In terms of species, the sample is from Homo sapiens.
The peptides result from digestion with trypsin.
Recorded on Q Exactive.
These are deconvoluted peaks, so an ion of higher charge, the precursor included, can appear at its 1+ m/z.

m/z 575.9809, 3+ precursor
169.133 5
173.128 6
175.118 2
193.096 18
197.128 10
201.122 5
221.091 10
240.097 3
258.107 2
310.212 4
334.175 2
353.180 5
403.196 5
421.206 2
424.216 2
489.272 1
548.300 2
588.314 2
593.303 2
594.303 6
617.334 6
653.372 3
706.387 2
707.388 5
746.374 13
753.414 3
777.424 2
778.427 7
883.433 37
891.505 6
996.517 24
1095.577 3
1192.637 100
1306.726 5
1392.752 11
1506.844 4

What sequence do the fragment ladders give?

In neutral form, the 3+ precursor at m/z 575.9809 has a mass of 1724.921 Da.

y ions read from the C-terminal end; the starting point is water plus a proton (19.018):
y1 175.118: +156.100 = R
y(n) 489.272: +314.154 = a gap that may be Q + W (this step gives no order)
y(n) 617.334: +128.062 = Q
y(n) 746.374: +129.040 = E
y(n) 883.433: +137.059 = H
y(n) 996.517: +113.084 = L/I
y(n) 1095.577: +99.060 = V
y(n) 1192.637: +97.060 = P
y(n) 1392.752: +200.115 = a gap that may be L/I + S, or T + V (this step gives no order)
From the last y ion to the whole peptide (MH+): 333.18 = a gap, not read here

b ions in order from the N-terminus, measured from a proton (1.007):
b2 221.091: +220.084 = a gap that may be G + Y (this step gives no order)
b3 334.175: +113.084 = L/I
b4 421.206: +87.031 = S

From b 421.206, y 1192.637 and the neutral mass: 113.09 = L/I

Together the steps give [220.084]LSLPVLHEQ[314.154]R, with each open stretch written as its mass. Mass does not tell L from I, so L stands for either.

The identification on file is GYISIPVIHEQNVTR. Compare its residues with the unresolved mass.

Gap 220.084 -> GY (220.085)
Gap 314.154 -> NVT (314.159)
Calculated mass 1724.921 Da; observed 1724.921 Da.

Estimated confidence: near certain, 99%
Explained peaks: y1 = 175.118, y4 = 489.272, y5 = 617.334, y6 = 746.374, y7 = 883.433, y8 = 996.517, y9 = 1095.577, y9²⁺ = 548.300, y10 = 1192.637, y12 = 1392.752, y13²⁺ = 753.414, b2 = 221.091, b3 = 334.175, b4 = 421.206, y10-NH3²⁺ = 588.314, b4-H2O = 403.196, a2 = 193.096, internal PV-CO = 169.133, internal IS-CO = 173.128, internal PV = 197.128, internal IS = 201.122, internal EQ-H2O = 240.097, internal EQ = 258.107, internal IPV = 310.212